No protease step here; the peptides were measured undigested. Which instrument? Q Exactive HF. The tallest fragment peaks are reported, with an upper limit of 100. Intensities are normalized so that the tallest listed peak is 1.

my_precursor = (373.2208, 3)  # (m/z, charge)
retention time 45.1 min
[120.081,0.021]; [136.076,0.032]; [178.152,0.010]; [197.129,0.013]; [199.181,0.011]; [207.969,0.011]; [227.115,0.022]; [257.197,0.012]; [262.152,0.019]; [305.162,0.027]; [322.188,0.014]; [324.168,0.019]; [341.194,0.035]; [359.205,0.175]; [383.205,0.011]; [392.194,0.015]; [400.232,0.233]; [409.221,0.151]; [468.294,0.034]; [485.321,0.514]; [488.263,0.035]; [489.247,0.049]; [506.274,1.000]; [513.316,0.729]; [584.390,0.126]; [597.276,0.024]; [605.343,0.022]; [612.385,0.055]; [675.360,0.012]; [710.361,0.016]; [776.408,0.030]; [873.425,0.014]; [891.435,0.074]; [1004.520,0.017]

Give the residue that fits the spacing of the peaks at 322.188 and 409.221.
The peaks are 87.033 apart, matching serine (S) with residue mass 87.032.

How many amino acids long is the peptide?
It has 10 residues.

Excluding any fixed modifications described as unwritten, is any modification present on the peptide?
Modifications to report: none.

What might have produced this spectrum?
RVSGLVPSRF 0.99

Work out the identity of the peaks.
120.08 [F immonium], 197.13 [int(VP)], 305.16 [y2-NH3], 322.19 [y2], 341.19 [int(PSR)], 383.21 [b4-NH3], 392.19 [y3-NH3], 400.23 [b4], 409.22 [y3], 485.32 [a5], 488.26 [y4-H2O], 489.25 [y4-NH3], 506.27 [y4], 513.32 [b5], 584.39 [a6], 605.34 [y5], 612.39 [b6]